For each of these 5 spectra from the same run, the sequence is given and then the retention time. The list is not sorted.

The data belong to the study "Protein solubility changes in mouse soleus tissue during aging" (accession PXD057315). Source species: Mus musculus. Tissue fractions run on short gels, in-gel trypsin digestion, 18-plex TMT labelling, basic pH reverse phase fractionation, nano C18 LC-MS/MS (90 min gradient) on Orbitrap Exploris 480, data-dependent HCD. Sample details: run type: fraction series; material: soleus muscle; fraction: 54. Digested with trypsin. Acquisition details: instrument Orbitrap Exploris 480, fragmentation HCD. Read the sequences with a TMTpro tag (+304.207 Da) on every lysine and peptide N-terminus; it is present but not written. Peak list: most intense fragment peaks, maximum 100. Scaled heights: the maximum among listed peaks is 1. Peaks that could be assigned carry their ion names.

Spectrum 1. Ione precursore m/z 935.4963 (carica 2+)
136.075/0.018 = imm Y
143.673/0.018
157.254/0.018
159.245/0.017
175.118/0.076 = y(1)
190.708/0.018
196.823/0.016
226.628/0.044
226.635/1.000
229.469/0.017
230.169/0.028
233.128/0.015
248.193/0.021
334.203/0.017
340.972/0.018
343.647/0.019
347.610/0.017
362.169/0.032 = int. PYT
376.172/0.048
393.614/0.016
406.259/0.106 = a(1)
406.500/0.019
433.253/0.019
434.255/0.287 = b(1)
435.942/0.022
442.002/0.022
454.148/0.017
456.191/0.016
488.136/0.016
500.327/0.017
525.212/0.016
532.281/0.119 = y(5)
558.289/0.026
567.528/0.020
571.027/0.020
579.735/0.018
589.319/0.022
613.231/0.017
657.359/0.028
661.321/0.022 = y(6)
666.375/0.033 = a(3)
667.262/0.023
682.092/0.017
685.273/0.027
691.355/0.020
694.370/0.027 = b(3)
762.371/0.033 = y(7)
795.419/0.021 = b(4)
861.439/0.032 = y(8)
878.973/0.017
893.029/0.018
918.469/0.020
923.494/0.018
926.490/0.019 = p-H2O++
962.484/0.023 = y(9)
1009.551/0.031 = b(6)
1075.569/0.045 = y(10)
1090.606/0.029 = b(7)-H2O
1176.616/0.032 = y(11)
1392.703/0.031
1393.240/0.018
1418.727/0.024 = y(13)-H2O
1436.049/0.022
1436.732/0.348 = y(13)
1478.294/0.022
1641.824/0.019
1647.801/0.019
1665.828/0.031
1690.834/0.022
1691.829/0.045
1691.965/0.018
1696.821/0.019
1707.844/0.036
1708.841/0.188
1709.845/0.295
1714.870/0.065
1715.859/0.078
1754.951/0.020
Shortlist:
#1 EPYTLTVTEGQTAR (0.99)
Recorded at 72.5 min

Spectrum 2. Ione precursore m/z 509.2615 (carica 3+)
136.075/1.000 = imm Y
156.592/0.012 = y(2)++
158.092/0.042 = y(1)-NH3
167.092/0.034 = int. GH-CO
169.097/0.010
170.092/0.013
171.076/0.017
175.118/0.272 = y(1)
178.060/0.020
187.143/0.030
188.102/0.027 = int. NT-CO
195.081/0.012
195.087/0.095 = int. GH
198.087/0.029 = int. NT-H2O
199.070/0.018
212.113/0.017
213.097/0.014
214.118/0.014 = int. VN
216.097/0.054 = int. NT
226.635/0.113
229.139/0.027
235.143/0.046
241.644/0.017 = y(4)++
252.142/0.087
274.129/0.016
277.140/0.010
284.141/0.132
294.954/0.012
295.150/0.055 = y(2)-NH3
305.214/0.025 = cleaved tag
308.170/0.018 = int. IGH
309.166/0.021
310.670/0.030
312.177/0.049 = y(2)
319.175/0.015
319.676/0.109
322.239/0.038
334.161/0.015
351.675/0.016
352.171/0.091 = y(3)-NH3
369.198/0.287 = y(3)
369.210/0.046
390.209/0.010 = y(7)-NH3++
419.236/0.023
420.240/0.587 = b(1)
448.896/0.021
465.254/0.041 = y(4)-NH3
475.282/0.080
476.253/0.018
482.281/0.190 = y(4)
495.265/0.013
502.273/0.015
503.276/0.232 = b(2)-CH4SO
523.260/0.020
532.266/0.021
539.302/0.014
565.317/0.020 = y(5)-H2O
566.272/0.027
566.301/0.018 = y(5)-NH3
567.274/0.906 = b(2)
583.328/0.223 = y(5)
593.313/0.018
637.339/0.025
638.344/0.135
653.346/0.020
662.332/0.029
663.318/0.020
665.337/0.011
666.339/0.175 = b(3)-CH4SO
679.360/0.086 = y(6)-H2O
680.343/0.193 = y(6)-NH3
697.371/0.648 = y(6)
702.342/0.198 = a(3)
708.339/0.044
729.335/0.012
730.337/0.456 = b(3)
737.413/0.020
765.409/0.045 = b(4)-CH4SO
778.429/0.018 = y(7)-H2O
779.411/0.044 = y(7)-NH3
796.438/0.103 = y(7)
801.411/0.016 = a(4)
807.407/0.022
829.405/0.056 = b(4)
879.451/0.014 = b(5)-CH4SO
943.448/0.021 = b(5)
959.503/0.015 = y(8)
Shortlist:
#1 DM(ox)YVNTIGHR (0.99)
Recorded at 33.1 min

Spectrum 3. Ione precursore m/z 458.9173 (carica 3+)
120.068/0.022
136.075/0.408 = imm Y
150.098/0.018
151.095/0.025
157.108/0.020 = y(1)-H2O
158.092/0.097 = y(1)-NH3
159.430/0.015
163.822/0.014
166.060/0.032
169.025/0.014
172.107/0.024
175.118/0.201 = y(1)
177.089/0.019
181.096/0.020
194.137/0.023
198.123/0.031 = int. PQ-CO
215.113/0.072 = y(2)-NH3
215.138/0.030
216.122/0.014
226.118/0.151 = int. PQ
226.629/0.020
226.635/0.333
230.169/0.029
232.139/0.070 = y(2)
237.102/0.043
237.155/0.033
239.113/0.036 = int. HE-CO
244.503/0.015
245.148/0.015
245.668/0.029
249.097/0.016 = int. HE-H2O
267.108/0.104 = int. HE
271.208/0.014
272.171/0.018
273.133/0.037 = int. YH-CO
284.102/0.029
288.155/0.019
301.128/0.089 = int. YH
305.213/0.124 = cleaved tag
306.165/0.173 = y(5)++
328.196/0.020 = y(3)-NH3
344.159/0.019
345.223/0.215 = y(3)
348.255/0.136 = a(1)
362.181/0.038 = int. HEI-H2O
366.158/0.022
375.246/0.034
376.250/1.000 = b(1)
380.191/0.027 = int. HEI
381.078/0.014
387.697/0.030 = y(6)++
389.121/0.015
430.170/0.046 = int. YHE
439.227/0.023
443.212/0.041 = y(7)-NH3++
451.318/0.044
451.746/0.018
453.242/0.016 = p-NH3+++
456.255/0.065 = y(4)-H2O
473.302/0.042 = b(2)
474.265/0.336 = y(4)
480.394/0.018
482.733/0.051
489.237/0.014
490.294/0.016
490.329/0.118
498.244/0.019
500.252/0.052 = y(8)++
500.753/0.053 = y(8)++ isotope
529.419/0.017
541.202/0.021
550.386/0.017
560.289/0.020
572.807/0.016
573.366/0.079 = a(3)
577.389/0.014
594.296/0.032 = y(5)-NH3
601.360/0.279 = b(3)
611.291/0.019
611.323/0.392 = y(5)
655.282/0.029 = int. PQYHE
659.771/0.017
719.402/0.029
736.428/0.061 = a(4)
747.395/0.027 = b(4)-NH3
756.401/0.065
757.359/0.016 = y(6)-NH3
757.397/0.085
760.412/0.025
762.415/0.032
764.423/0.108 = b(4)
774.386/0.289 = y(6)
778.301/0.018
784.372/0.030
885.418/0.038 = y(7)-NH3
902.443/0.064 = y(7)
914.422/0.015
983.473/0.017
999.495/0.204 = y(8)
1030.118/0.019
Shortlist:
#1 APQYHEIGR (0.99)
Recorded at 24.6 min

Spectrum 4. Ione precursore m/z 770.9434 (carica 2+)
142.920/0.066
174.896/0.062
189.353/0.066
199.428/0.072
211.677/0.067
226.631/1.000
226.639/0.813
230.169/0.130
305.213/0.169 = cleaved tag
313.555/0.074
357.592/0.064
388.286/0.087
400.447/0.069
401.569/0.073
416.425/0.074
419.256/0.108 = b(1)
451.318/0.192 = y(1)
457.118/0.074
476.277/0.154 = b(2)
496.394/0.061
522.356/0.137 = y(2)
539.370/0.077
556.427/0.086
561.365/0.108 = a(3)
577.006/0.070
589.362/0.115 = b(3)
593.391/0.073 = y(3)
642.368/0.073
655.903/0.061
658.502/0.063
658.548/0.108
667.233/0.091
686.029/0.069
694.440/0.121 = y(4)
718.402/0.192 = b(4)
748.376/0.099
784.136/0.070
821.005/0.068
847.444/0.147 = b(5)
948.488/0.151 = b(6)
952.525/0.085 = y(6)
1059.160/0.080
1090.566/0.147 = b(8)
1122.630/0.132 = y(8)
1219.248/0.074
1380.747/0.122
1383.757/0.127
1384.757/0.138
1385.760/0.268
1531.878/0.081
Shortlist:
#1 NGIEETAAK (0.99)
Recorded at 43.4 min

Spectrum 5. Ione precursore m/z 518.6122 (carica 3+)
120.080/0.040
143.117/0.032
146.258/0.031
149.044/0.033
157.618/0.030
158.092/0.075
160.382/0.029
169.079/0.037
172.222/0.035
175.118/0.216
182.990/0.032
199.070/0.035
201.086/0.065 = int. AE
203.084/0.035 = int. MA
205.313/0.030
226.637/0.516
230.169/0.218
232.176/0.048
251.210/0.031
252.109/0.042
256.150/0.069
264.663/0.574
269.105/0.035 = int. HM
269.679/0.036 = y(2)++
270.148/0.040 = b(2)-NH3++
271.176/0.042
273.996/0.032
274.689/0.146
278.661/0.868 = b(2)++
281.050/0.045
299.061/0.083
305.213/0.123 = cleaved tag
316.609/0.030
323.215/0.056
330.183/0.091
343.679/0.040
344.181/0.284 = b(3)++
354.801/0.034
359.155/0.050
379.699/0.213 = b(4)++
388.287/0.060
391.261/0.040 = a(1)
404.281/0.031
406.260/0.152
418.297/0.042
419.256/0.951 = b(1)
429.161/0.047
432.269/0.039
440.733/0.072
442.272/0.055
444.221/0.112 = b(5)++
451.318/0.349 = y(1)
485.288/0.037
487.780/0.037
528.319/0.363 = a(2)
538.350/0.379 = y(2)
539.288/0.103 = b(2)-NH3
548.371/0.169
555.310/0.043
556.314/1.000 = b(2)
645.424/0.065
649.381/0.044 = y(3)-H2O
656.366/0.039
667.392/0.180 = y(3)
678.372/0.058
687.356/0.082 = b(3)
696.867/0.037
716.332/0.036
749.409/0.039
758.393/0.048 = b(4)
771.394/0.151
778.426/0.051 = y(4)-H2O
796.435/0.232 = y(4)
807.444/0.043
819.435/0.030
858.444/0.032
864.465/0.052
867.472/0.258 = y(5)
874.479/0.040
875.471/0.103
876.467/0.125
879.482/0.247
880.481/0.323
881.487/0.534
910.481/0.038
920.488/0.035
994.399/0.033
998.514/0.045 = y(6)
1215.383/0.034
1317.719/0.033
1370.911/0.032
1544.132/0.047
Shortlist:
#1 NHMAEESK (0.99)
Recorded at 15.1 min